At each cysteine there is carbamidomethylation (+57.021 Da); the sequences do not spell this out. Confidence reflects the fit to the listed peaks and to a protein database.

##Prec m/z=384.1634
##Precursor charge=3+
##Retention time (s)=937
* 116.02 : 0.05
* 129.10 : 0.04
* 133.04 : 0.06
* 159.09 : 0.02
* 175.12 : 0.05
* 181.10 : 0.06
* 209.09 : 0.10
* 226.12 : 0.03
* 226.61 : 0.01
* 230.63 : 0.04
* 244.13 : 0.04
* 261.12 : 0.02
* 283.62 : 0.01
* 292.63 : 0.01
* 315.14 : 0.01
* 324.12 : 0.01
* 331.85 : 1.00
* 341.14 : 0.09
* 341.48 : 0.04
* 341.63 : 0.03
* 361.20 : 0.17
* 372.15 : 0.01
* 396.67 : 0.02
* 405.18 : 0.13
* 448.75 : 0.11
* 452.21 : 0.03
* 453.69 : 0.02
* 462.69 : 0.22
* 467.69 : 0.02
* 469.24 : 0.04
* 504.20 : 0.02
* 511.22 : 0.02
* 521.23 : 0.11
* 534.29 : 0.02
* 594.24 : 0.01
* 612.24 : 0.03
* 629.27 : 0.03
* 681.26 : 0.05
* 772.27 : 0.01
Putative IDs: {"EPDKCCWR": "near certain"}
Molecular formula: C47H71N15O15S2; Calculated mass: 1149.4695 Da; Precursor mass error: -1.0 ppm; Share of listed intensity explained: 40%; Precursor neutral mass: 1149.468 Da; Residues whose order the peaks leave open: none
Peak labels:
  133.04 imm(C(cam))
  159.09 imm(W)
  175.12 y_1+
  209.09 b_2-H2O+
  226.61 b_4-H2O++
  244.13 internal DK
  261.12 y_3++
  324.12 b_3-H2O+
  361.20 y_2+
  396.67 y_5-NH3++
  405.18 y_5++
  452.21 b_4-H2O+
  453.69 y_6-H2O++
  462.69 y_6++
  504.20 y_3-NH3+
  511.22 y_7++
  521.23 y_3+
  612.24 b_5-H2O+
  681.26 y_4+
  772.27 b_6-H2O+

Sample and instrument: Conditions of this sample: run type: standard. Fragmentation: HCD. Source: synthetic peptides.